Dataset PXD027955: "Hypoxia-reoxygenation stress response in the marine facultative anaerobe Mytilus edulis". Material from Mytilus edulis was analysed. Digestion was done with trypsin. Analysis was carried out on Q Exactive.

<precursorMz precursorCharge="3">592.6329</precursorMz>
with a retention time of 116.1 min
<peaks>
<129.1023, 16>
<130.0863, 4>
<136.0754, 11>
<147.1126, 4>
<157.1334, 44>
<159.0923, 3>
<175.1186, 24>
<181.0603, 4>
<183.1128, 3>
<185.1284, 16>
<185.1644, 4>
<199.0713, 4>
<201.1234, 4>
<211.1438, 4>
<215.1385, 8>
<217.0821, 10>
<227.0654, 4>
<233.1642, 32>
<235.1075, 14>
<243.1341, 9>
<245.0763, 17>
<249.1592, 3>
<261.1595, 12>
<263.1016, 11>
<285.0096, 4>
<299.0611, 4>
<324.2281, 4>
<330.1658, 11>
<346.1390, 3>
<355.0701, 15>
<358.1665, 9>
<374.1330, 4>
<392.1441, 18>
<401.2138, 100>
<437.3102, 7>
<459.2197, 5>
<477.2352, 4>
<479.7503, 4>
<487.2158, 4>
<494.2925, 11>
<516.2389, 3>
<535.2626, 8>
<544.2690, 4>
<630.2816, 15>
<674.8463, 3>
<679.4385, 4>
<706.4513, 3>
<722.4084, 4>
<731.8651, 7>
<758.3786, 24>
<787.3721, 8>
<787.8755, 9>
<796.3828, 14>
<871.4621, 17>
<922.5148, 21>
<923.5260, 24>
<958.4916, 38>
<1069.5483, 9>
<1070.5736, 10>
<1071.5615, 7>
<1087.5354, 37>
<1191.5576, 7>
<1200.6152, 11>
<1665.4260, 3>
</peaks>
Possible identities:
1) ALEDFIESIKNDPER (prob. 99%)
Modified residues: none
Elemental formula: C77H122N20O28
Calculated mass: 1774.8737 Da
Error: +1.8 ppm
Bond coverage: 11 of 14
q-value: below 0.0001
Protein: Exocyst complex component 7 (MEDL_54941, A0A8S3UAF4)
Peak labels: [(157.1334, "a(2)"), (175.1186, "y(1)"), (183.1128, "internal SI-H2O"), (185.1284, "b(2)"), (199.0713, "internal ES-H2O"), (201.1234, "internal SI"), (215.1385, "internal LE-CO"), (217.0821, "internal ES"), (227.0654, "internal ED-H2O"), (233.1642, "internal FI-CO"), (235.1075, "internal DF-CO"), (243.1341, "internal LE"), (245.0763, "internal ED"), (261.1595, "internal FI"), (263.1016, "internal DF"), (330.1658, "internal IES"), (374.1330, "internal EDF-H2O"), (392.1441, "internal EDF"), (401.2138, "y(3)"), (477.2352, "internal FIES"), (479.7503, "y(8)^2+"), (516.2389, "y(4)"), (535.2626, "y(9)-H2O^2+"), (544.2690, "y(9)^2+"), (630.2816, "y(5)"), (731.8651, "y(12)^2+"), (758.3786, "y(6)"), (787.3721, "y(13)-H2O^2+"), (787.8755, "y(13)-NH3^2+"), (796.3828, "y(13)^2+"), (871.4621, "y(7)"), (958.4916, "y(8)"), (1087.5354, "y(9)"), (1200.6152, "y(10)")]